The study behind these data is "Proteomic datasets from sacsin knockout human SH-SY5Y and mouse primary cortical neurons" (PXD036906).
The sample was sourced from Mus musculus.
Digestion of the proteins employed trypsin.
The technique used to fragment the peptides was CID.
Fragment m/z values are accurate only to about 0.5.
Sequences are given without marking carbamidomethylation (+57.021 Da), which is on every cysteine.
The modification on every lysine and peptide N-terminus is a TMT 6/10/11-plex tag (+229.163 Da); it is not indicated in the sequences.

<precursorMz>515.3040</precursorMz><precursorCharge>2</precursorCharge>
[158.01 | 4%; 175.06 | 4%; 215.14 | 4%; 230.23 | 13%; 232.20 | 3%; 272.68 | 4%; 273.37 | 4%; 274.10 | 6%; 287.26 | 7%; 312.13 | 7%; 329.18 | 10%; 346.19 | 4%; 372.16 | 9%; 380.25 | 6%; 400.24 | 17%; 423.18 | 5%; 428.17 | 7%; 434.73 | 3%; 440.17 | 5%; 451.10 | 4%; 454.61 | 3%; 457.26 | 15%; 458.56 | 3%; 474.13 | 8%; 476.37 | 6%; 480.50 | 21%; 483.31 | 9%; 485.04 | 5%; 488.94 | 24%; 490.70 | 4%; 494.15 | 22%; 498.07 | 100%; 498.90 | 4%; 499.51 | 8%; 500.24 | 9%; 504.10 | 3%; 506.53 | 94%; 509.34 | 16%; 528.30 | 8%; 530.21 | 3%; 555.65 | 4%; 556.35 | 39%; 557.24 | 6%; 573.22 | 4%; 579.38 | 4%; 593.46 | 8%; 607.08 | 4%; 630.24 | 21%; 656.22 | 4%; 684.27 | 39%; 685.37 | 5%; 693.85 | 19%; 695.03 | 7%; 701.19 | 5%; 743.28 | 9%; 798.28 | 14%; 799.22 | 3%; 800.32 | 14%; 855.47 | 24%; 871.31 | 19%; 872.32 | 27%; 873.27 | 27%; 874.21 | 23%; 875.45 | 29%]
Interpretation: GLGVQNGR
How sure: confident
Runners-up: none found
PTMs: only the fixed ones
Chemical formula: C40[13C]4H77N14[15N]O13
Protein match: Melanoma-associated antigen E1 (Magee1, Q6PCZ4)
Protein's organism: Mus musculus
Measured neutral mass: 1028.593 Da
Marked peaks:
prec-H2O^2+: 506.53
b4: 556.35
b5: 684.27
b7: 855.47
y6: 630.24
b2: 400.24
b3: 457.26
b6: 798.28
y3-NH3: 329.18
a2 or y7^2+: 372.16
y7: 743.28
a4: 528.30
y4: 474.13
b4 isotope: 557.24
b5 isotope: 685.37
y5: 573.22
y2-NH3: 215.14
y3: 346.19
y1: 175.06
y1-NH3: 158.01
y2: 232.20
b6 isotope: 799.22